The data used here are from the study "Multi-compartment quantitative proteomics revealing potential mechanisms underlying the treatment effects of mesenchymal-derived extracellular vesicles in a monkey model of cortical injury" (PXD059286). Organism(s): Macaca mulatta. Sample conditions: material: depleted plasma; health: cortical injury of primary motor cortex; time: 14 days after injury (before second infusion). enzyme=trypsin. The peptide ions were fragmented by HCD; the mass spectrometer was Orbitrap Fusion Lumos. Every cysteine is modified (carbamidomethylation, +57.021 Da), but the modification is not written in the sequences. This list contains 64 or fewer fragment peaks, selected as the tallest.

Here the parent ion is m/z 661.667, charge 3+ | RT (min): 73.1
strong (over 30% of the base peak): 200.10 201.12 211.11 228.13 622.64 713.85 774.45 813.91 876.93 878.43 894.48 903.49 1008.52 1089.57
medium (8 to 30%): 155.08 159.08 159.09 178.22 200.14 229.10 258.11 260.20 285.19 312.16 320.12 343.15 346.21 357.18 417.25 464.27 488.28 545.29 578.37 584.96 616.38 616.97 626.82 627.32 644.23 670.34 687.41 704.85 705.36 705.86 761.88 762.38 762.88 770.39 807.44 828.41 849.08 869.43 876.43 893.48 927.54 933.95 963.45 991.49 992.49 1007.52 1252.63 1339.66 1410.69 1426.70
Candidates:
  VQESLSSYWESAKAAAQK - 0.99
Modifications: none
Chemical formula: C87H135N23O30
Monoisotopic mass: 1981.9745 Da
Matched intensity: 62%
Cleavages seen: 14 of 17
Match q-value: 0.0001
Measured neutral mass: 1981.979 Da
What each peak is:
internal SA: 159.08
Imm-W: 159.09
internal AQ: 200.10
a2: 200.14
internal SL: 201.12
b2-NH3: 211.11
b2: 228.13
internal QE: 258.11
y3: 346.21
b3: 357.18
y4: 417.25
y5: 488.28
y10++: 545.29
y6: 616.38
y11++: 626.82
y12++: 670.34
y7: 687.41
y13-H2O++: 704.85
y13++: 713.85
y14-NH3++: 761.88
y14-NH3++ M+1: 762.38
y14++: 770.39
y8: 774.45
y15++: 813.91
y16-H2O++: 869.43
y16++: 878.43
y9: 903.49
y17-NH3++: 933.95
y10: 1089.57
y11: 1252.63
y12: 1339.66
y13: 1426.70